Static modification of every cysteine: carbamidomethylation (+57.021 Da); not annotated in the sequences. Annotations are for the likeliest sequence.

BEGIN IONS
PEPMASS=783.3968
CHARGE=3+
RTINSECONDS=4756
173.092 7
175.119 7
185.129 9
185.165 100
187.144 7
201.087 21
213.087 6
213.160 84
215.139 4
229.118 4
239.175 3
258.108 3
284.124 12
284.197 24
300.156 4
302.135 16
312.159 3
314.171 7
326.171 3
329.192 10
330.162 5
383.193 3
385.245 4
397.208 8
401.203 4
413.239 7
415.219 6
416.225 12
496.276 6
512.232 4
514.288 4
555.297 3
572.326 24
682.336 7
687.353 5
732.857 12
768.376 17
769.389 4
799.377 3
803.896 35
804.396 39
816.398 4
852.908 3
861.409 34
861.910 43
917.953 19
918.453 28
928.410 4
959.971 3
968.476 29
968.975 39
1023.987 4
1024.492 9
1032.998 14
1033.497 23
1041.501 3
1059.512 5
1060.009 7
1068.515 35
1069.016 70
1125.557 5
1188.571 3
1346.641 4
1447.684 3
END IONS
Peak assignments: int(AT) at 173.092 | y1 at 175.119 | int(LA) at 185.129 | a2 at 185.165 | int(TL-CO) at 187.144 | int(AE) at 201.087 | b2 at 213.160 | int(TL) at 215.139 | int(LD) at 229.118 | int(DAA) at 258.108 | int(AET-H2O) at 284.124 | b3 at 284.197 | int(LDA) at 300.156 | int(AET) at 302.135 | int(LAE) at 314.171 | y3 at 329.192 | a4 at 385.245 | int(TLDA) at 401.203 | b4 at 413.239 | int(LAET) at 415.219 | y4 at 416.225 | b5-H2O at 496.276 | b5 at 514.288 | y5-NH3 at 555.297 | y5 at 572.326 | y12^2+ at 682.336 | y6 at 687.353 | y13^2+ at 732.857 | y14^2+ at 768.376 | y7-NH3 at 799.377 | y15^2+ at 803.896 | y15^2+ isotope at 804.396 | y7 at 816.398 | y16^2+ at 861.409 | y16^2+ isotope at 861.910 | y17^2+ at 917.953 | y17^2+ isotope at 918.453 | y8-NH3 at 928.410 | y18^2+ at 968.476 | y18^2+ isotope at 968.975 | y19-H2O^2+ at 1023.987 | y19-NH3^2+ at 1024.492 | y19^2+ at 1032.998 | y19^2+ isotope at 1033.497 | y9-NH3 at 1041.501 | y20-H2O^2+ at 1059.512 | y20-NH3^2+ at 1060.009 | y20^2+ at 1068.515 | y20^2+ isotope at 1069.016 | y10-NH3 at 1188.571 | y12-NH3 at 1346.641 | y13-NH3 at 1447.684
Candidate peptides:
1) VLAETLDAATGTFLEEDRSPGR | 0.99
Mods: none; Chemical formula: C100H162N28O37; Error: +1.3 ppm; Intensity explained: 95%; Bond coverage: 15 of 21; Observed mass: 2347.169 Da

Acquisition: Material from Microbacterium sp. was analysed. Recorded for this sample: strain: HG3. Digest: trypsin. Tandem mass spectra were obtained on Q Exactive HF.